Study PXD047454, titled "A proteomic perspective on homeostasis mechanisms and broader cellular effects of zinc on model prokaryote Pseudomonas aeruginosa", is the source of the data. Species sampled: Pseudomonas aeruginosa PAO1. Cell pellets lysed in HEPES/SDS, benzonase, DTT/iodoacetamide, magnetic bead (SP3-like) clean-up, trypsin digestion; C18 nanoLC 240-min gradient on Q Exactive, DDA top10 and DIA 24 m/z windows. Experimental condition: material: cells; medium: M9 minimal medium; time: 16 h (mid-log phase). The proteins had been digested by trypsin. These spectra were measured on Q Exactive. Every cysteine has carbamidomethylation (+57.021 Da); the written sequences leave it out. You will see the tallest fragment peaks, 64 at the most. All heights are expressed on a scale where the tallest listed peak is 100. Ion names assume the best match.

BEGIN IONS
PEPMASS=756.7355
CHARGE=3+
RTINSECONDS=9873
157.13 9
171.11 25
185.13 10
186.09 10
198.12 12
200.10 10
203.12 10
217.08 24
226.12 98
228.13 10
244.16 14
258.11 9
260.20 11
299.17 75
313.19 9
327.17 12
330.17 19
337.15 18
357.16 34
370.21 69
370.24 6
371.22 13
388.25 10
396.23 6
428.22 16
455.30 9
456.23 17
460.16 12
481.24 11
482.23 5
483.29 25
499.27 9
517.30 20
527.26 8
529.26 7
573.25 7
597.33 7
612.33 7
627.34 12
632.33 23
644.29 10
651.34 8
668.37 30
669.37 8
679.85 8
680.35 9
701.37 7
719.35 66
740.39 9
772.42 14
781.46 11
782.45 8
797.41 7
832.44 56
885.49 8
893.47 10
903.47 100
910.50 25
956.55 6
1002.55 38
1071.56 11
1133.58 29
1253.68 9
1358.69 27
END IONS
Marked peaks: y2 +LK (260.20), y3 +Q (388.25), y4 +E (517.30), y5 +D (632.33), y6 +S (719.35), y7 +L (832.44), y8 +A (903.47), y9 +V (1002.55), y10 +M (1133.58), y12 +PQ (1358.69), y12²⁺ (679.85), b2 +AV (171.11), b3 +Q (299.17), b4 +A (370.21), b5 +I (483.29), b6 +N (597.33), b7 +A (668.37), b8 +L (781.46), b9 +E (910.50), y3-H2O (370.24), y3-NH3 (371.22), b7-NH3 (651.34), a5 (455.30), int. AI-CO (157.13), int. AI (185.13), int. NA (186.09), int. PQ-CO (198.12), int. QA (200.10), int. PQ (226.12), int. VQ (228.13), int. EQ (258.11), int. QAI (313.19), int. PQM (357.16), int. PQMV (456.23), int. PQMVA (527.26), y12²⁺ isotope (680.35)
Leading candidate: AVQAINALEPQMVALSDEQLK (very strong, 99%)
Cleavages seen: 17 of 20; From protein: Protein translocase subunit SecA (secA, Q9LCT3); Organism: Pseudomonas aeruginosa; Observed mass: 2267.185 Da; Order not shown by the fragments: A1-V2, P10-Q11, L20-K21